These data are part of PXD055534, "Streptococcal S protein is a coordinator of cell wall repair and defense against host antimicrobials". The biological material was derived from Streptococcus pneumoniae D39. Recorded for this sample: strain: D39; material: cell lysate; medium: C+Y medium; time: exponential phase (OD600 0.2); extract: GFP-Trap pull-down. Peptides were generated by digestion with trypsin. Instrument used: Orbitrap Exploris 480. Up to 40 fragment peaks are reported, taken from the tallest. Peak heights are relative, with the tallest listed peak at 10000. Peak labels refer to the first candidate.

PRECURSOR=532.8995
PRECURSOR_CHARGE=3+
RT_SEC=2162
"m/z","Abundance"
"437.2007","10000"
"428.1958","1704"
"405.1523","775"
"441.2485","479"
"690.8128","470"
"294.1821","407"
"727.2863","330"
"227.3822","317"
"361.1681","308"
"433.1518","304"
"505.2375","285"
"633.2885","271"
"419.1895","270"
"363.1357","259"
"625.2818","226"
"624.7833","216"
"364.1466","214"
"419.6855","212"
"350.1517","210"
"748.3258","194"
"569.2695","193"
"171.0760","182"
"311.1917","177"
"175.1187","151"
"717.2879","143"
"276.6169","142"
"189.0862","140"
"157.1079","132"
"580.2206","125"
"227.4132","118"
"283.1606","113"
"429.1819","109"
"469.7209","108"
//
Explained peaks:
y1-18	157.1079
y1	175.1187
a2	189.0862
y4(2+)	283.1606
y7(2+)	469.7209
y8(2+)	505.2375
y9(2+)	569.2695
y10-17(2+)	624.7833
y10-17(2+) isotope	625.2818
y10(2+)	633.2885
y11(2+)	690.8128
y12(2+)	748.3258
Assignment: TDDQQAEEDYARR
P(correct): 90%
Next best: n/a
Elemental formula: C63H97N21O28; Theoretical neutral mass: 1595.6812 Da; Precursor error: -2.8 ppm; Intensity explained: 13%; Bond coverage: 8 of 12; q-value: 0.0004; Neutral mass: 1595.677 Da; Order not shown by the fragments: E7-D9, Y10-R12